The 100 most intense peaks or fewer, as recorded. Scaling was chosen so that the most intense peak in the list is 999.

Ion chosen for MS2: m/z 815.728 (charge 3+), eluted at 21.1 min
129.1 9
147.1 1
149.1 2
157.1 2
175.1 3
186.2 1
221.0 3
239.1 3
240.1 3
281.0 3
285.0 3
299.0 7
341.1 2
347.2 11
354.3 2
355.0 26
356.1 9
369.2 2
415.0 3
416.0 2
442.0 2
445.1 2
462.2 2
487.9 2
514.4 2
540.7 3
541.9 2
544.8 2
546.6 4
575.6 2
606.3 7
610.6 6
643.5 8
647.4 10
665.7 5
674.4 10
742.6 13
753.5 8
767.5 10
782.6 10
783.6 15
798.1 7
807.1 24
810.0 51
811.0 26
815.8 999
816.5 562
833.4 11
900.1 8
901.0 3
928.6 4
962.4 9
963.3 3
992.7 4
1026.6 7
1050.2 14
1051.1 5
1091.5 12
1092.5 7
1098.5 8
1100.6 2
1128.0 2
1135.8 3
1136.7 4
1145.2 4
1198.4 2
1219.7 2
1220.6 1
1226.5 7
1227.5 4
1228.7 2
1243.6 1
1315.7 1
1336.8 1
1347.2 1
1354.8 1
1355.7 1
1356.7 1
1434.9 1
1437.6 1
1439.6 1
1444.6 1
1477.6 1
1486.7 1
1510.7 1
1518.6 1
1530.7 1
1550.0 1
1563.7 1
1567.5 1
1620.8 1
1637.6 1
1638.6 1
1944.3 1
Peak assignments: a1 129.1, y1-18 157.1, y1 175.1, y3 347.2, a3 354.3, y4-17 445.1, y4 462.2, b10-18(2+) 540.7, y10(2+) 610.6, y6 647.4, y11(2+) 674.4, b13(2+) 742.6, b7 753.5, y13(2+) 782.6, b14-18(2+) 798.1, b14(2+) 807.1, parent-18(3+) 810.0, y7 833.4, b15(2+) 900.1, b16(2+) 928.6, y8 962.4, y8+i 963.3, b17(2+) 992.7, b18(2+) 1050.2, y9 1091.5, y9+i 1092.5, b10 1098.5, b19(2+) 1100.6, y20(2+) 1145.2, y10 1219.7, y10+i 1220.6, b11 1226.5, b11+i 1227.5, b12 1354.8, b12+i 1355.7, y13 1563.7
Plausible peptides:
  RPQANSVESEQKEEWGKDTAR [confident]
Formula: C101H161N33O38; Calculated mass: 2444.1680 Da; Bonds covered: 14 of 20; From protein: Serine/threonine-protein kinase MARK1 (Mark1, Q8VHJ5); Species: Mus musculus; Neutral mass: 2444.162 Da; Residues the ladder does not order: P2-V7, S9-E10

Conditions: The sample comes from Mus musculus. Brain subcellular fractionation gave CHAPS-solubilised synaptic membranes; co-IP used anti-CTNND2 or IgG cross-linked to protein G magnetic beads; on-bead trypsin/LysC digestion; C18 StageTip desalting; LC-MS/MS on an Orbitrap Fusion. The sample: strain: Swiss; material: brain synaptic membrane fraction; time: postnatal day 15. Protease used: trypsin. Spectra were recorded on Orbitrap Fusion using HCD fragmentation. Fragments were measured at unit resolution, so match them within 0.5 m/z.